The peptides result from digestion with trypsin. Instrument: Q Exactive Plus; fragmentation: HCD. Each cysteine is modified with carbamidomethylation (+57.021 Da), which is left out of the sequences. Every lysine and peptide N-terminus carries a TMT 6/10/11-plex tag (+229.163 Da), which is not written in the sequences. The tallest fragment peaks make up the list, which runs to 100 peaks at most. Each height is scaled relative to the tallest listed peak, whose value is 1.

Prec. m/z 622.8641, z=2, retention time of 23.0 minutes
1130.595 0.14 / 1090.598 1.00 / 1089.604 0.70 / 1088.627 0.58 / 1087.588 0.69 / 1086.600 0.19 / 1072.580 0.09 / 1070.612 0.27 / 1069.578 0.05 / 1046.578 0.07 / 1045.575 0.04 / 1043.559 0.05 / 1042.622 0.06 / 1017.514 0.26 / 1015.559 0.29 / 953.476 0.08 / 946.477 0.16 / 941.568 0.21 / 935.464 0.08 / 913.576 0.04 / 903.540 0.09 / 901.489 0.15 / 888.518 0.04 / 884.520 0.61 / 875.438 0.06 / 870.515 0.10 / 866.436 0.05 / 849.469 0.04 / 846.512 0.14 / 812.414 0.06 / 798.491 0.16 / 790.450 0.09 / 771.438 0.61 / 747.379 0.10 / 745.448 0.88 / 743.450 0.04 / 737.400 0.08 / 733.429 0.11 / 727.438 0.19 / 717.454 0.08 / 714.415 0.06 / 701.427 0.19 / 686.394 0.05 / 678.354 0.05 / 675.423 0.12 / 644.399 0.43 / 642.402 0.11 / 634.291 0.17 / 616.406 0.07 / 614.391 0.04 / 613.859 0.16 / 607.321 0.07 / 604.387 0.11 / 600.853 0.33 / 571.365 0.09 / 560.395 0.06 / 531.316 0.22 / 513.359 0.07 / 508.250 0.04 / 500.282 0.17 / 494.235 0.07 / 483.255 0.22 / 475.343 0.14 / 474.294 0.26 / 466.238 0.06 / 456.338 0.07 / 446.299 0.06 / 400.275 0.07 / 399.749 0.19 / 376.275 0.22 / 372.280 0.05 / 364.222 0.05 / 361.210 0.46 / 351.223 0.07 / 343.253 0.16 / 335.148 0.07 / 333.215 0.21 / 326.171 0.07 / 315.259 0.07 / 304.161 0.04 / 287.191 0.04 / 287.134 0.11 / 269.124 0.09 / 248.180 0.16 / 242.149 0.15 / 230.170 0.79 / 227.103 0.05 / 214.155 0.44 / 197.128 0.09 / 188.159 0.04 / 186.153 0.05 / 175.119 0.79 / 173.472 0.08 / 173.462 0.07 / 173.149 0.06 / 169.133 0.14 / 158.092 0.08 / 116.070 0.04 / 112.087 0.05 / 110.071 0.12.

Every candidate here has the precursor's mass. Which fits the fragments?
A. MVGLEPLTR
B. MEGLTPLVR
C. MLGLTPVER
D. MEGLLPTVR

It is C, MLGLTPVER.

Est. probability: 99%
What each peak is: immonium R-NH3 112.087 | y1-NH3 158.092 | y1 175.119 | cleaved tag 230.170 | y2-NH3 287.134 | y2 304.161 | internal-PVE 326.171 | a1 333.215 | b1 361.210 | a2 446.299 | b2 474.294 | y4-NH3 483.255 | y4 500.282 | b3 531.316 | precursor-H2O^2+ 613.859 | a4 616.406 | b4 644.399 | y6 714.415 | a5 717.454 | b5-H2O 727.438 | b5 745.448 | y7 771.438 | y8 884.520 | a7 913.576 | b7 941.568 | a8 1042.622 | b8 1070.612
Further peaks fit a co-eluting peptide: GLLEEVK [z=2] - y1 376.275 | b2 400.275 | y2 475.343 | b3 513.359 | y3 604.387 | b4 642.402 | y4 733.429 | y5 846.512 | b6 870.515